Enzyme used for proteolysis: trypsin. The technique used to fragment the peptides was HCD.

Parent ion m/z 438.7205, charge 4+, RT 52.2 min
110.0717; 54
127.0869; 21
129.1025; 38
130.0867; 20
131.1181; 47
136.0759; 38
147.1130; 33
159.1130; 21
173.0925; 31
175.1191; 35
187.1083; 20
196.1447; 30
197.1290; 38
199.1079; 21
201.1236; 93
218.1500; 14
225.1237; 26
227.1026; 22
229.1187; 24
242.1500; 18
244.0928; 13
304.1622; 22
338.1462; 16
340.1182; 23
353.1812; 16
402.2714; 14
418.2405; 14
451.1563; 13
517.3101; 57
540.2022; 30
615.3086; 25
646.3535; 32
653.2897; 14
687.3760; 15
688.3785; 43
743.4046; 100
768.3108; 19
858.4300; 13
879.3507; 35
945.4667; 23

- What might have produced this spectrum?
  LQDLAEHSDPEVRDK [confident]

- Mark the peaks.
  147.1130 -> y1 +K; 418.2405 -> y3 +RD; 517.3101 -> y4 +V; 646.3535 -> y5 +E; 743.4046 -> y6 +P; 858.4300 -> y7 +D; 945.4667 -> y8 +S; 242.1500 -> b2 +LQ; 129.1025 -> y1-H2O; 130.0867 -> y1-NH3; 225.1237 -> b2-NH3; 338.1462 -> internal AEH; 110.0717 -> H immonium